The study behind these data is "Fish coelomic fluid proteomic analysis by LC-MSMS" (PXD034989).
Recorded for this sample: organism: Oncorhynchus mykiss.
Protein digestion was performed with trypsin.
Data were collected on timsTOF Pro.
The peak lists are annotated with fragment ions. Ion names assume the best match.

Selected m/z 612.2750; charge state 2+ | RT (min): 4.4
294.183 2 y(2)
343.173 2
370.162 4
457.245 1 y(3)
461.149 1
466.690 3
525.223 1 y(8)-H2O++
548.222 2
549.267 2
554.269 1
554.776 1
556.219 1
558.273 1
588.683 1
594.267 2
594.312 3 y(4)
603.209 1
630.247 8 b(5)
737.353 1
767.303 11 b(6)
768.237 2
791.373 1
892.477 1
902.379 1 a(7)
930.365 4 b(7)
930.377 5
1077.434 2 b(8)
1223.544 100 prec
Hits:
1) RDNEDHYFK (prob. 98%)
Elemental formula: C53H74N16O18 | Error: -1.0 ppm | Share of listed intensity explained: 80% | Backbone bonds with an ion: 4 of 8 | Neutral mass: 1222.535 Da | Order not shown by the fragments: R1-D5